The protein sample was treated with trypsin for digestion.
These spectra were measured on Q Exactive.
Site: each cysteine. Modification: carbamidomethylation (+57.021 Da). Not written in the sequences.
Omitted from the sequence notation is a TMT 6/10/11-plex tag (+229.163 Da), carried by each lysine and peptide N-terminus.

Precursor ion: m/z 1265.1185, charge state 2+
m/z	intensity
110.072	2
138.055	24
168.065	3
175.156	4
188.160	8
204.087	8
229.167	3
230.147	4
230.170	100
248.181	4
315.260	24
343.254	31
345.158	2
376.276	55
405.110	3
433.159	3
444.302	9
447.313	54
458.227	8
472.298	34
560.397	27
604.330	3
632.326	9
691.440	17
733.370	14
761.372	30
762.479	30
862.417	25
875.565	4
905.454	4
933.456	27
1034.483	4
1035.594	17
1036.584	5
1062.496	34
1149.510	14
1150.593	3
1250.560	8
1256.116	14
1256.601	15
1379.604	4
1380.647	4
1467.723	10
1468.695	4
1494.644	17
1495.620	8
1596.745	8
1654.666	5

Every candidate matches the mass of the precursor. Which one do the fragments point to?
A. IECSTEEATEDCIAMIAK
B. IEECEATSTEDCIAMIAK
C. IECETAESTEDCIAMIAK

C (IECETAESTEDCIAMIAK).

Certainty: 99%
Fragment matches: 230.170 = tag ion, 315.260 = a1, 343.254 = b1, 345.158 = internal-CIA, 376.276 = y1, 405.110 = internal-EDC, 433.159 = internal-STED, 444.302 = a2, 447.313 = y2, 472.298 = b2, 560.397 = y3, 604.330 = a3, 632.326 = b3, 691.440 = y4, 733.370 = a4, 761.372 = b4, 762.479 = y5, 862.417 = b5, 875.565 = y6, 905.454 = a6, 933.456 = b6, 1035.594 = y7, 1062.496 = b7, 1149.510 = b8, 1250.560 = b9, 1256.116 = parent-H2O 2+, 1256.601 = parent-NH3 2+, 1379.604 = b10, 1467.723 = y11, 1494.644 = b11, 1654.666 = b12